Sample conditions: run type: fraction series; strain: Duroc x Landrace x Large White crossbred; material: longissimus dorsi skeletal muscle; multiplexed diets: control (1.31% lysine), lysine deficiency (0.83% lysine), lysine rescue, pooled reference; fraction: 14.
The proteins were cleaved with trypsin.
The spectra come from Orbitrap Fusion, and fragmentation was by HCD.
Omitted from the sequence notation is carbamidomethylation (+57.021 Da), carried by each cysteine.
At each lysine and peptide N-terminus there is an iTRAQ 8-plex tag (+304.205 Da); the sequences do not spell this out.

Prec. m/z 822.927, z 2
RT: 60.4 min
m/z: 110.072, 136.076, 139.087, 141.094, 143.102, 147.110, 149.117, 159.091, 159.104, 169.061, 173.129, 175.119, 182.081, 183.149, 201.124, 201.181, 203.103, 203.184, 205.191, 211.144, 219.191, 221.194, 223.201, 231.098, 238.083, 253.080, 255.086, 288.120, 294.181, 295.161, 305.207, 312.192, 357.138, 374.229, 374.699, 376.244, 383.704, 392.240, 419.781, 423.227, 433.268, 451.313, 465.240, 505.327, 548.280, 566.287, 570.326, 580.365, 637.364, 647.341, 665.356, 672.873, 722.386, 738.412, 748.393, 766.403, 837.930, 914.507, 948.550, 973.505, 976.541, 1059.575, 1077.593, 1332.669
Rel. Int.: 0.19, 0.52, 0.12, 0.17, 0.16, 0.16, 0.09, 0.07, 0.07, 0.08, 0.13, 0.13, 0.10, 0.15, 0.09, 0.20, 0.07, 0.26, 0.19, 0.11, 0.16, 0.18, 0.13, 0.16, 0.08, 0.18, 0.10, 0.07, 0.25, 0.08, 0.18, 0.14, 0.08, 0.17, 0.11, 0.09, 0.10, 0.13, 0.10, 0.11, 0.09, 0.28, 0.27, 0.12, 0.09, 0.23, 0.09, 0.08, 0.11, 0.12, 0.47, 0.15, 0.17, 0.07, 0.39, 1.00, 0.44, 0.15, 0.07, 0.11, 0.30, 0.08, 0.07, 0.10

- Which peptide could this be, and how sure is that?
  CTVTPLTEGSLY
Confidence: high

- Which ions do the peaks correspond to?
  imm(Y) = 136.076; y1 = 182.081; internal-TEG = 288.120; internal-TPL-H2O = 294.181; y2 = 295.161; internal-TPL = 312.192; b1 = 465.240; b2-H2O = 548.280; b2 = 566.287; a3 = 637.364; b3-H2O = 647.341; b3 = 665.356; a4 = 738.412; b4-H2O = 748.393; b4 = 766.403; a6 = 948.550; b6 = 976.541; b7-H2O = 1059.575; b7 = 1077.593; b10-H2O = 1332.669

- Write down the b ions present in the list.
  b1, b2, b3, b4, b6 and b7.

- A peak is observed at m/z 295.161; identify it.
  It is y2 at m/z 295.161: the last 2 residues (LY), charge 1+.